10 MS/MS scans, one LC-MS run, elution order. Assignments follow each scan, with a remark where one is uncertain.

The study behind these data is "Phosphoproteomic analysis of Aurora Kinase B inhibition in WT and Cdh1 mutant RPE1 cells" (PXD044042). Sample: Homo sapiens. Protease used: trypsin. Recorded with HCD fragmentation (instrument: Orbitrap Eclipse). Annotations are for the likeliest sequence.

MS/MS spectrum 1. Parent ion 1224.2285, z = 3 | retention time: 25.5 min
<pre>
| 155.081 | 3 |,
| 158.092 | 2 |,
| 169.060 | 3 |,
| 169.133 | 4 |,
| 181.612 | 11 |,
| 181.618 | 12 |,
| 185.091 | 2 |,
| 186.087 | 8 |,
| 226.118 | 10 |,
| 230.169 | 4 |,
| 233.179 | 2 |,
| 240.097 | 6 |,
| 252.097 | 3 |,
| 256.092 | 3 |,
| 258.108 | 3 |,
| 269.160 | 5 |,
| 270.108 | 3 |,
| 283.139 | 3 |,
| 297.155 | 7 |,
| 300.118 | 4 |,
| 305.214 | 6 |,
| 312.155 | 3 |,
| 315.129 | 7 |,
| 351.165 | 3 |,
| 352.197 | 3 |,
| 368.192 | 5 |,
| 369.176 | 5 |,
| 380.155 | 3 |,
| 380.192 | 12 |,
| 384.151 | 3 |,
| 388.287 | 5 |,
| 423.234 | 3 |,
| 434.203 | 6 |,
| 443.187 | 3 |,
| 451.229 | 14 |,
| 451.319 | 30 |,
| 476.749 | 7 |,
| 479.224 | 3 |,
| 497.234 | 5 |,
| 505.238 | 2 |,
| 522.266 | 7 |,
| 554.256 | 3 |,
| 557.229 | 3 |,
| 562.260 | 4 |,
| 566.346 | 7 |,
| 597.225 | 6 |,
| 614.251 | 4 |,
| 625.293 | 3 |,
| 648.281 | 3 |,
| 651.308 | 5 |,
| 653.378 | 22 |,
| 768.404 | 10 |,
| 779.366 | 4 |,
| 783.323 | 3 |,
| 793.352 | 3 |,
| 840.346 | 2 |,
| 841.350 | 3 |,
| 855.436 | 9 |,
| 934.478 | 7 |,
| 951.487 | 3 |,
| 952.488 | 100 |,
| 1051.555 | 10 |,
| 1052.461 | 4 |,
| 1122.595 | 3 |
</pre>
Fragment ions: y1 = 451.319, y2 = 566.346, y3 = 653.378, y4 = 768.404, y5 = 855.436, y6 = 952.488, y6++ = 476.749, y7 = 1051.555, y8 = 1122.595, b2 = 186.087, b3 = 315.129, b4 = 443.187, b5 = 557.229, b6 = 614.251, y6-H2O = 934.478, b2-NH3 = 169.060, b6-NH3 = 597.225, b8-NH3 = 793.352, a2 = 158.092, int. GP = 155.081, int. PS = 185.091, int. PQ = 226.118, int. EQ-H2O = 240.097, int. EQ = 258.108, int. GPQ = 283.139, int. PQA = 297.155, int. PSD = 300.118, int. PVD = 312.155, int. NGPV = 368.192, int. GPVD = 369.176, int. PGPQ = 380.192, int. GDNP = 384.151, int. PGPQA = 451.229, int. PVDGQ = 497.234, int. PGPQAA = 522.266, int. PVDGQG = 554.256, int. PQAAEQ = 625.293, tag ion = 305.214
Leading candidate: NAEQNGPVDGQGDNPGPQAAEQGTDTAVPSDSDK[TMTpro]
P(correct): 0.90
Neutral mass: 3669.664 Da

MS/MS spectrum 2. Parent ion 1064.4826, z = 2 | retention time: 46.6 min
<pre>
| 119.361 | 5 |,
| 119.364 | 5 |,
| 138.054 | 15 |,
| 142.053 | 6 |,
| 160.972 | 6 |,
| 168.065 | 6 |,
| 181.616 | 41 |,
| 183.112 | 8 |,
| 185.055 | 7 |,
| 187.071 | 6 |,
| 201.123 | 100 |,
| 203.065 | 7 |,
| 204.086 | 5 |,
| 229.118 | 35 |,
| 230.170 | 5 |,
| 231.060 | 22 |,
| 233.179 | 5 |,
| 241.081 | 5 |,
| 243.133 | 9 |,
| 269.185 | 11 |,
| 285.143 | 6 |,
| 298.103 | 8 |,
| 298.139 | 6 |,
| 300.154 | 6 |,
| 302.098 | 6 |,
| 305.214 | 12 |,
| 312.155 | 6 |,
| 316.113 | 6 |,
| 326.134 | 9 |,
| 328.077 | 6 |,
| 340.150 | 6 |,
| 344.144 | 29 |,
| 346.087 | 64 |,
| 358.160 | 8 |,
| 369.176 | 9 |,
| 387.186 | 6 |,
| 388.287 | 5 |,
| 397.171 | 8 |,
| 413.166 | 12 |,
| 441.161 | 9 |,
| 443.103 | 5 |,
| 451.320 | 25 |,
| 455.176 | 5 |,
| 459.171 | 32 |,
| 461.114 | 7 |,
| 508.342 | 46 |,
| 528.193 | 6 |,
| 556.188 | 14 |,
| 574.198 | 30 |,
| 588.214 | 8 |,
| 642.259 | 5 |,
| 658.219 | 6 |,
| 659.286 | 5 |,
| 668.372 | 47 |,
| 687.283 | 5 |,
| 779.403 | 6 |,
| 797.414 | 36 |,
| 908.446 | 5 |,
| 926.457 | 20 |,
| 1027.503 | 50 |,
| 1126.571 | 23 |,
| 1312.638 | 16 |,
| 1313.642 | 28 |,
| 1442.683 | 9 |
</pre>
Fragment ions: y1 = 451.320, y2 = 508.342, y3 = 668.372, y4 = 797.414, y5 = 926.457, y6 = 1027.503, y7 = 1126.571, y9 = 1312.638, b2 = 229.118, b3 = 344.144, b4 = 459.171, b5 = 574.198, b6 = 687.283, y4-H2O = 779.403, y5-H2O = 908.446, b3-H2O = 326.134, b4-H2O = 441.161, b5-H2O = 556.188, a2 = 201.123, a6 = 659.286, int. EG = 187.071, int. DD-CO = 203.065, int. DD = 231.060, int. LE = 243.133, int. EGE-H2O = 298.103, int. LEG = 300.154, int. EGE = 316.113, int. DLE-H2O = 340.150, int. DDD = 346.087, int. DLE = 358.160, int. GEVT = 387.186, tag ion = 305.214
Leading candidate: DIDDDLEGEVTEEC[Carbamidomethyl]GK[TMTpro]
P(correct): 0.99
Neutral mass: 2126.951 Da

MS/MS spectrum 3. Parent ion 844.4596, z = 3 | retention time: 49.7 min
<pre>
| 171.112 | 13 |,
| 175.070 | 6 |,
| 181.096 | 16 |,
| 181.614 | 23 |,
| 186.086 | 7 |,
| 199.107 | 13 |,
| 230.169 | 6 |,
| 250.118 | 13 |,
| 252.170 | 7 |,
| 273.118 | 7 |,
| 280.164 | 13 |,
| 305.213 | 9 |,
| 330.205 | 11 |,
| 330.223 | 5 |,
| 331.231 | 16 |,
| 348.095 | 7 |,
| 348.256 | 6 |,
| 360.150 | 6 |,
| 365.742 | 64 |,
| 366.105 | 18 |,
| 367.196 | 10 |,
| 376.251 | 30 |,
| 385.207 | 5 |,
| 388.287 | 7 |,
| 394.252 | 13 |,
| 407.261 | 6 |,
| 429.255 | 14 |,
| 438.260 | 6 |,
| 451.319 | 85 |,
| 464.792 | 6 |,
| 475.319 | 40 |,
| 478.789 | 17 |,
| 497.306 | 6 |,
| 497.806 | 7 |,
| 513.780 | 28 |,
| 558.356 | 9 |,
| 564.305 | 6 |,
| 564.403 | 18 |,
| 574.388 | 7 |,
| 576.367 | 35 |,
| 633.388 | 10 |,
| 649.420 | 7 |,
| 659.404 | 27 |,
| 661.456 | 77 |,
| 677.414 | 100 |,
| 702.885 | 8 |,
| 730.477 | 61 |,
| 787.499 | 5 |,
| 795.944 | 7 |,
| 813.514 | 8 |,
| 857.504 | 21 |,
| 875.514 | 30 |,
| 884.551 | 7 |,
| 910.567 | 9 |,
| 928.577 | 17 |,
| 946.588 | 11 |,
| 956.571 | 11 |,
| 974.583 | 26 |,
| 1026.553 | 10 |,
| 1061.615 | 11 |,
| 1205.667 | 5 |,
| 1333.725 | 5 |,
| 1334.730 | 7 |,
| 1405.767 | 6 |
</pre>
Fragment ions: y1 = 451.319, y2 = 564.403, y3 = 661.456, y3++ = 331.231, y6 = 1026.553, y6++ = 513.780, y7++ = 564.305, b1 = 376.251, b2 = 475.319, b3 = 576.367, b4 = 677.414, b6 = 875.514, b7 = 974.583, b8 = 1061.615, b10 = 1205.667, b11 = 1333.725, y4-H3PO4 = 730.477, y4-H3PO4++ = 365.742, y6-H3PO4 = 928.577, y6-H3PO4++ = 464.792, b3-H2O = 558.356, b4-H2O = 659.404, b6-H2O = 857.504, b7-H2O = 956.571, a1 = 348.256, a4 = 649.420, a7 = 946.588, int. TP-CO = 171.112, int. SS = 175.070, int. TP-H2O = 181.096, int. GQ = 186.086, int. TP = 199.107, int. SGQ = 273.118, int. PTS[Phospho]-H2O = 348.095, int. SSGQ = 360.150, int. PTS[Phospho] = 366.105, int. PTVS = 385.207, tag ion = 305.213, b11 isotope = 1334.730
Leading candidate: [TMTpro]-AVTTPTVSSGQATPTS[Phospho]PIK[TMTpro]
P(correct): 0.98
Neutral mass: 2530.357 Da; Peptide ends: one end was not made by the enzyme

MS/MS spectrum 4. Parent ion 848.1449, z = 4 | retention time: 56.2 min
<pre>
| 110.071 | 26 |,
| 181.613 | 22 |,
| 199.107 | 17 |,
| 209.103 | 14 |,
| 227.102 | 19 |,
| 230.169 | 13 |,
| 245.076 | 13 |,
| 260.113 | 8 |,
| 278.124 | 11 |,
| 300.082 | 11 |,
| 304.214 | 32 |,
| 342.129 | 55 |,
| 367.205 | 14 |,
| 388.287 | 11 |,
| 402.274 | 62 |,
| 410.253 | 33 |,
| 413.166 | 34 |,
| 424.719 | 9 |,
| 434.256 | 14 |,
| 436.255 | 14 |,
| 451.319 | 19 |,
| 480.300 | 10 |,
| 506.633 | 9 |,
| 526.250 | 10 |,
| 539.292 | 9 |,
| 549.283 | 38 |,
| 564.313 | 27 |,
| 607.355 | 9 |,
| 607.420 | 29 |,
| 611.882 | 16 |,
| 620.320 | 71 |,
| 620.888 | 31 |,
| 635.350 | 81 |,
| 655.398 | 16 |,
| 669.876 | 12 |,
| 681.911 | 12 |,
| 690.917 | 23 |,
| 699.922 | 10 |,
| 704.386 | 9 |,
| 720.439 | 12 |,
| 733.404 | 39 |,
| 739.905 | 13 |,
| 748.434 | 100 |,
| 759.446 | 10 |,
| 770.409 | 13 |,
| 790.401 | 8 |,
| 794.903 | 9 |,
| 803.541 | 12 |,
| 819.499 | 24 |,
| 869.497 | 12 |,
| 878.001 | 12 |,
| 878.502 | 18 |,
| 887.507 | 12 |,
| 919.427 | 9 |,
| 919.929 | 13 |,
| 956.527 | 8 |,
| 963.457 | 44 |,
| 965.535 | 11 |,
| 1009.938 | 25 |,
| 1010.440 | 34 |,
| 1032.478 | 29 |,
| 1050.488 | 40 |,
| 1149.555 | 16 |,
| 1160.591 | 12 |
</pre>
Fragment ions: y1 = 451.319, y2 = 607.420, y2++ = 304.214, y4 = 803.541, y4++ = 402.274, y9++ = 669.876, b1 = 434.256, b2 = 549.283, b3 = 620.320, b4 = 733.404, b6 = 963.457, b7 = 1050.488, b8 = 1149.555, y6-H3PO4++ = 480.300, y9-H3PO4++ = 620.888, y10-H3PO4++ = 704.386, y11-H3PO4++ = 739.905, b7-H2O = 1032.478, H immonium = 110.071
Leading candidate: [TMTpro]-EDALDDSVSSSS[Phospho]VHAS[Phospho]PLASS[Phospho]PVRK[TMTpro]
P(correct): 0.25
Close rivals: [TMTpro]-EDALDDSVSSS[Phospho]SVHAS[Phospho]PLASS[Phospho]PVRK[TMTpro] (confidence 0.20); [TMTpro]-EDALDDSVSS[Phospho]SSVHAS[Phospho]PLASS[Phospho]PVRK[TMTpro] (confidence 0.20); [TMTpro]-EDALDDSVS[Phospho]SSSVHAS[Phospho]PLASS[Phospho]PVRK[TMTpro] (confidence 0.15)
The site of the modification is ambiguous.
Neutral mass: 3388.550 Da

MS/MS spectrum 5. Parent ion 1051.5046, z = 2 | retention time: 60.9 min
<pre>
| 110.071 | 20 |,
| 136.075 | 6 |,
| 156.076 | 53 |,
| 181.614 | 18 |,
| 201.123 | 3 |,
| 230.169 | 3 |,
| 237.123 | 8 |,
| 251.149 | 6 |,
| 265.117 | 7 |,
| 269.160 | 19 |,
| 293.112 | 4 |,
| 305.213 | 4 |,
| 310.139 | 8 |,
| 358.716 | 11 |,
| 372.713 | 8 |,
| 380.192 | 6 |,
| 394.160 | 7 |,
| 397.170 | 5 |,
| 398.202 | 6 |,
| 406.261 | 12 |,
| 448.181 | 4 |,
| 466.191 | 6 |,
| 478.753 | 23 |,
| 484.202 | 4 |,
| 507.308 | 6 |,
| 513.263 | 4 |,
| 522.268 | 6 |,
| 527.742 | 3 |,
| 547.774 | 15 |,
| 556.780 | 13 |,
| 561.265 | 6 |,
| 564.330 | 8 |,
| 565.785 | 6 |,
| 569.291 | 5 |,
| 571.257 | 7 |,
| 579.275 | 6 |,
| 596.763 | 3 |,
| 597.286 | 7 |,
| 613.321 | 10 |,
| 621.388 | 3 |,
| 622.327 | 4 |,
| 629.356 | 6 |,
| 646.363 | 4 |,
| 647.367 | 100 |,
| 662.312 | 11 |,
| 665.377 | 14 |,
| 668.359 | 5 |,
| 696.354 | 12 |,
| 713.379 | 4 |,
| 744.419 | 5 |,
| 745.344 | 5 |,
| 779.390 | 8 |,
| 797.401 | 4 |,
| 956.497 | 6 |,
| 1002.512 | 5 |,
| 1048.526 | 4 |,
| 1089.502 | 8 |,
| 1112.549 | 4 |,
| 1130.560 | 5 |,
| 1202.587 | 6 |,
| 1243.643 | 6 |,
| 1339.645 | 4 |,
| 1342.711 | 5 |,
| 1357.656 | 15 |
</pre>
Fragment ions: y1 = 156.076, y2 = 269.160, y3 = 398.202, y4 = 561.265, y5 = 662.312, y9 = 1048.526, y12 = 1357.656, b1 = 406.261, b2 = 507.308, b3 = 564.330, b4 = 745.344, y2-H2O = 251.149, y3-H2O = 380.192, y12-H2O = 1339.645, b4-H3PO4 = 647.367, b5-H3PO4 = 744.419, b7-H3PO4 = 956.497, b9-H3PO4 = 1130.560, b10-H3PO4 = 1243.643, b11-H3PO4 = 1342.711, parent-H3PO4++ = 1002.512, int. SL = 201.123, int. TY-CO = 237.123, int. TY = 265.117, int. YE = 293.112, int. PPD = 310.139, int. TYE = 394.160, int. PPDS = 397.170, int. PPDSS = 484.202, int. PPDSSL = 597.286, H immonium = 110.071, Y immonium = 136.075, tag ion = 305.213
Leading candidate: [TMTpro]-TTGT[Phospho]PPDSSLVTYELH
P(correct): 0.99
Neutral mass: 2100.995 Da; Peptide ends: one end was not made by the enzyme

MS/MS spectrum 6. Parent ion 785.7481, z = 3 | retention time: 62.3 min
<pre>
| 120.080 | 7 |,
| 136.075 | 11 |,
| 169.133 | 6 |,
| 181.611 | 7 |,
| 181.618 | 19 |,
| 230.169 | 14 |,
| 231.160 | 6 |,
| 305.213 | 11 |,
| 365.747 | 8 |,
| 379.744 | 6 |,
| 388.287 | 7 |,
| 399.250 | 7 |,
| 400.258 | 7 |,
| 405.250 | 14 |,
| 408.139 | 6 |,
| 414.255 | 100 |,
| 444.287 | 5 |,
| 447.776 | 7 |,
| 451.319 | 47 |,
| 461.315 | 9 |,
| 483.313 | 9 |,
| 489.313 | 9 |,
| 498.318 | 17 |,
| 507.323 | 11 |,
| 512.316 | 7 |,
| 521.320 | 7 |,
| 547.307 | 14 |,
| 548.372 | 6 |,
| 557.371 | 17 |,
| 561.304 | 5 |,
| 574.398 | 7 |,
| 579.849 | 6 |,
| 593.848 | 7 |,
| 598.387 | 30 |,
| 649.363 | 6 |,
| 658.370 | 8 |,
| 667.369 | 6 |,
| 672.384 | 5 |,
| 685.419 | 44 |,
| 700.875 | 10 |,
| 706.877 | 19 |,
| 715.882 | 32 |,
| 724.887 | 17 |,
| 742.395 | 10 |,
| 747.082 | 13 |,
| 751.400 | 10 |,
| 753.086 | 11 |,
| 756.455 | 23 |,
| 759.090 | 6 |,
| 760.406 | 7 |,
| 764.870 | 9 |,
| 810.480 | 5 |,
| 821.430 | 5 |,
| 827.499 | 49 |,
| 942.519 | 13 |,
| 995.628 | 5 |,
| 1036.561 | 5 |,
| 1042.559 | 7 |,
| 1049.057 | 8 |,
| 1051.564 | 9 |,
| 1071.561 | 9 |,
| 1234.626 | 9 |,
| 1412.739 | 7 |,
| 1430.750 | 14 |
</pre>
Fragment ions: y1 = 451.319, y2 = 598.387, y3 = 685.419, y4 = 756.455, y5 = 827.499, y6 = 942.519, y7 = 1071.561, y8 = 1234.626, y10 = 1430.750, y10++ = 715.882, b1 = 461.315, b1++ = 231.160, b2 = 574.398, b4++ = 379.744, b7++ = 561.304, b10++ = 764.870, y10-H2O = 1412.739, y10-H2O++ = 706.877, b2-NH3 = 557.371, b7-H3PO4++ = 512.316, b8-H3PO4++ = 593.848, b9-H3PO4++ = 658.370, b11-H3PO4++ = 751.400, parent-H3PO4+++ = 753.086, int. YED = 408.139, F immonium = 120.080, Y immonium = 136.075, tag ion = 305.213
Leading candidate: [TMTpro]-RLPSS[Phospho]PVYEDAASFK[TMTpro]
P(correct): 0.95
Neutral mass: 2354.222 Da; Peptide ends: one end was not made by the enzyme

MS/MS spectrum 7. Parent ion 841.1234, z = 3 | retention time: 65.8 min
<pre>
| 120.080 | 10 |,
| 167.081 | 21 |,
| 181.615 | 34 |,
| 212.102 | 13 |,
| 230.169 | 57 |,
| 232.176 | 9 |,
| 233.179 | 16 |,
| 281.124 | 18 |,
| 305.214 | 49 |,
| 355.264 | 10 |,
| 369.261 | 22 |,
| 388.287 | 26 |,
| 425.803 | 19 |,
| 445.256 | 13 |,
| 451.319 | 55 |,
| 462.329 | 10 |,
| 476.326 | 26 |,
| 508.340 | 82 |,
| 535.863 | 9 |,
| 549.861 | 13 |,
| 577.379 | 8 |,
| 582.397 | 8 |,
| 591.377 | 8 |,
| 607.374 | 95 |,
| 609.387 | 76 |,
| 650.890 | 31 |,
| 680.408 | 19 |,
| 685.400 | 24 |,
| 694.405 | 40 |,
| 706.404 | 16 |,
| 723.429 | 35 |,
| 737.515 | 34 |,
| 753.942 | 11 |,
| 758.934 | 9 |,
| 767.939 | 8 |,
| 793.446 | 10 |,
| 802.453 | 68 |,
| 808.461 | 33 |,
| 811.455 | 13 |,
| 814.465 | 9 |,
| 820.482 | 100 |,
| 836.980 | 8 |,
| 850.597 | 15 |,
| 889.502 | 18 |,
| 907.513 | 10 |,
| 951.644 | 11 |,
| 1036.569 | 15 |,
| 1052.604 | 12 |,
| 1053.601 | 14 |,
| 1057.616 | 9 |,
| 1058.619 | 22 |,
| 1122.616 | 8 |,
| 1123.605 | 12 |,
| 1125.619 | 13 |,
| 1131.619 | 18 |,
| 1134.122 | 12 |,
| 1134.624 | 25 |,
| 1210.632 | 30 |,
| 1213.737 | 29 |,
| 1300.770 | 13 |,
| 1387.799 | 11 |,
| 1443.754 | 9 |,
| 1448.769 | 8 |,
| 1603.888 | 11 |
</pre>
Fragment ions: y1 = 451.319, y2 = 508.340, y3 = 609.387, y4 = 723.429, y5 = 820.482, b1 = 737.515, b1++ = 369.261, b2 = 850.597, b2++ = 425.803, b3 = 951.644, b3++ = 476.326, b4++ = 549.861, b5 = 1213.737, b5++ = 607.374, b6 = 1300.770, b6++ = 650.890, b7 = 1387.799, b7++ = 694.405, b8++ = 767.939, y3-H2O = 591.377, y4-NH3 = 706.404, y6-H3PO4 = 889.502, y6-H3PO4++ = 445.256, y7-H3PO4 = 1036.569, y8-H3PO4 = 1123.605, y9-H3PO4 = 1210.632, b7-H2O++ = 685.400, b8-H2O++ = 758.934, b9-H3PO4 = 1603.888, b9-H3PO4++ = 802.453, parent-H3PO4+++ = 808.461, int. PN = 212.102, F immonium = 120.080, tag ion = 305.214
Leading candidate: [TMTpro]-K[TMTpro]LTFDSSFS[Phospho]PNTGK[TMTpro]
P(correct): 0.98
Neutral mass: 2520.348 Da; Peptide ends: one end was not made by the enzyme

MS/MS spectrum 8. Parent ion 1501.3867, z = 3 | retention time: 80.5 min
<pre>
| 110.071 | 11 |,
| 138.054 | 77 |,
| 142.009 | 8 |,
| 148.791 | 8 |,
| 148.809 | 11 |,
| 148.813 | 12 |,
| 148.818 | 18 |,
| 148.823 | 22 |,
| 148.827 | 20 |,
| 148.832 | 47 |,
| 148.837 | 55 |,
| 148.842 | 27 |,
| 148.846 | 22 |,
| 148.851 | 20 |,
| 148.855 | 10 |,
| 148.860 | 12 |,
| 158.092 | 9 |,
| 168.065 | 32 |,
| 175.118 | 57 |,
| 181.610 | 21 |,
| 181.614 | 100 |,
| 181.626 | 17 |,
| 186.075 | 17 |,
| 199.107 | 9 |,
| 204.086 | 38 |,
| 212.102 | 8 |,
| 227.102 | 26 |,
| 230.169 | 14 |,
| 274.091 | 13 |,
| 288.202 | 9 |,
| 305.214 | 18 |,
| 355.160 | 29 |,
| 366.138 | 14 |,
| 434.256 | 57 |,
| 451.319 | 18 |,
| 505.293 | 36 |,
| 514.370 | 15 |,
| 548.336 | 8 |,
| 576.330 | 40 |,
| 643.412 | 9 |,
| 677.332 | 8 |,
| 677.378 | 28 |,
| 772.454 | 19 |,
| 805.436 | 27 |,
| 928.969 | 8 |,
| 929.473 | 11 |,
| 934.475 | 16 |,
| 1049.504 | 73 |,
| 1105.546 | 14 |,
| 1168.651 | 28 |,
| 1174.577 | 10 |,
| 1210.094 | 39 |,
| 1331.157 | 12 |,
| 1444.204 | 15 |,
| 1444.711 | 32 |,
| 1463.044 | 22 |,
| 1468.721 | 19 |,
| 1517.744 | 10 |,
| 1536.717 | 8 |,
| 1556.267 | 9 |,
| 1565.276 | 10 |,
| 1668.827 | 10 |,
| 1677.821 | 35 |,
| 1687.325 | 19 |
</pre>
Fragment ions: y1 = 175.118, y2 = 288.202, y4 = 514.370, y5 = 643.412, y6 = 772.454, y10 = 1168.651, b1 = 434.256, b2 = 505.293, b3 = 576.330, b4 = 677.378, b5 = 805.436, b6 = 934.475, b7 = 1049.504, y1-NH3 = 158.092, y20-H3PO4++ = 1105.546, a3 = 548.336, int. PEQ = 355.160, H immonium = 110.071, tag ion = 305.214
Leading candidate: [TMTpro]-EAATQEDPEQLPELEAHGVS[Phospho]ESEGEERPVAEEEILLR picked at isotope +2
P(correct): 0.45
Close rivals: [TMTpro]-EAATQEDPEQLPELEAHGVSES[Phospho]EGEERPVAEEEILLR picked at isotope +2 (confidence 0.40)
The site of the modification is ambiguous.
Neutral mass: 4501.138 Da (M+2 peak)

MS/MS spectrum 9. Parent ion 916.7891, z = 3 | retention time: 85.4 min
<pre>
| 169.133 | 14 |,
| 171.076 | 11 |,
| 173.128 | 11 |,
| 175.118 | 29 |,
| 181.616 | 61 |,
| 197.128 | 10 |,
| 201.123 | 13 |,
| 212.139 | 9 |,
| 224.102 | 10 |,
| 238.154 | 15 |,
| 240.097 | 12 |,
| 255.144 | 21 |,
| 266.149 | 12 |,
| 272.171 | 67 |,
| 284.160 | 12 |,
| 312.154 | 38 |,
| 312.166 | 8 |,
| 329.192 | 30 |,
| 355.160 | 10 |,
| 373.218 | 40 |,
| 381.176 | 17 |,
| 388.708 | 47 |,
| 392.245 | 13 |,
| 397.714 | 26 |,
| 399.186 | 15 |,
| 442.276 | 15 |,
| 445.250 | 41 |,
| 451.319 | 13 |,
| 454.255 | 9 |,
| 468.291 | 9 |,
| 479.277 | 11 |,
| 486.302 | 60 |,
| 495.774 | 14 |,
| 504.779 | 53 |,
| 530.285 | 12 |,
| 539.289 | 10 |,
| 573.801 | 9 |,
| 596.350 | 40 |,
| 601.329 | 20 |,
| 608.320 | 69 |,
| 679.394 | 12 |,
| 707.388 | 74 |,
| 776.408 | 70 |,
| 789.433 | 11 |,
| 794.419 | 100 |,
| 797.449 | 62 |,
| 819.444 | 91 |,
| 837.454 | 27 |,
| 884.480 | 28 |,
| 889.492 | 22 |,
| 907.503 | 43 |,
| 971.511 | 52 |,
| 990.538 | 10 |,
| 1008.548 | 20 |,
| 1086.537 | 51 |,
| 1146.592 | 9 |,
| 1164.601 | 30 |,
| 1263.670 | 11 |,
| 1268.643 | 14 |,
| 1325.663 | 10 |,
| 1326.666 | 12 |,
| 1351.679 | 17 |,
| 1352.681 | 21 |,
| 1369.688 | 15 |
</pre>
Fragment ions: y1 = 175.118, y2 = 272.171, y3 = 373.218, y4 = 486.302, y5 = 601.329, y7 = 797.449, y8 = 884.480, y9 = 971.511, y10 = 1086.537, b1 = 392.245, b2 = 479.277, b3 = 608.320, b4 = 707.388, b5 = 794.419, b6 = 907.503, b7 = 1008.548, y2-NH3 = 255.144, y4-H2O = 468.291, y12-H3PO4 = 1268.643, y13-H3PO4 = 1369.688, b5-H2O = 776.408, b6-H2O = 889.492, b7-H2O = 990.538, b9-H2O = 1164.601, b10-H2O = 1263.670, a4 = 679.394, int. PV-CO = 169.133, int. SL-CO = 173.128, int. PV = 197.128, int. SL = 201.123, int. SPV-H2O = 266.149, int. SPV = 284.160, int. PVD = 312.154, int. SPVD = 399.186
Leading candidate: [TMTpro]-SSEVSLTSSVTS[Phospho]LDSSPVDLTPR
P(correct): 0.75
Close rivals: [TMTpro]-SSEVSLTS[Phospho]SVTSLDSSPVDLTPR (confidence 0.10); [TMTpro]-SSEVSLTSSVT[Phospho]SLDSSPVDLTPR (confidence 0.05)
The site of the modification is ambiguous.
Neutral mass: 2747.345 Da

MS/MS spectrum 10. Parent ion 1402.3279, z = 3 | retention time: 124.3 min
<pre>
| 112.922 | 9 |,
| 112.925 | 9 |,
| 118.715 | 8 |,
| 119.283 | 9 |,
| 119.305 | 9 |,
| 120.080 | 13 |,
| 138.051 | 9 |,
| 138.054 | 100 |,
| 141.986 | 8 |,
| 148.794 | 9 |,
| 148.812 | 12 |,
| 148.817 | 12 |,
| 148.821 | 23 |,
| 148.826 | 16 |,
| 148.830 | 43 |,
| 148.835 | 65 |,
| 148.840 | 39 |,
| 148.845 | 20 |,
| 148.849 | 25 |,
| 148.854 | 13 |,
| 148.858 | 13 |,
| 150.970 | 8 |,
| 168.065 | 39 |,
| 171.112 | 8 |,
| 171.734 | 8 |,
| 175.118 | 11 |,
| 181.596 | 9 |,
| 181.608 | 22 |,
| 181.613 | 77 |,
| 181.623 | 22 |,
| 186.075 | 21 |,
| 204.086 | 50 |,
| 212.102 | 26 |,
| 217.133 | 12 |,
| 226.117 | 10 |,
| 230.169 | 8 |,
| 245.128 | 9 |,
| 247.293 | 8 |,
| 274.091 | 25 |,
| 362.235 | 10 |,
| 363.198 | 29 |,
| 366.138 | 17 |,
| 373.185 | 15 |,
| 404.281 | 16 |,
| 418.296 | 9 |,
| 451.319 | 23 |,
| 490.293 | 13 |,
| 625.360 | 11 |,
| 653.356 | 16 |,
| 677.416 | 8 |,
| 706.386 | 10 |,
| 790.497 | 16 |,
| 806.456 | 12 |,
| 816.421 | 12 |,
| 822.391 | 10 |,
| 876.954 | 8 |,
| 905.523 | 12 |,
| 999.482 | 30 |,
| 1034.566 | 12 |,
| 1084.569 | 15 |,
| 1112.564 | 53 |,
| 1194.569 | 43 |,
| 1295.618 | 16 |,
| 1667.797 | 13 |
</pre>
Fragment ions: y1 = 175.118, y3 = 363.198, y8 = 822.391, y11 = 1194.569, y12 = 1295.618, y15 = 1667.797, b1 = 362.235, b2 = 490.293, b3 = 653.356, b4 = 816.421, b7-H3PO4 = 999.482, b8-H3PO4 = 1112.564, a3 = 625.360, int. PFQ = 373.185, F immonium = 120.080
Leading candidate: [TMTpro]-GQYYGGS[Phospho]LPNVNQIGSGTMDLPFQTPFQSSGLDTSR picked at isotope +1
P(correct): 0.80
Neutral mass: 4203.962 Da (M+1 peak)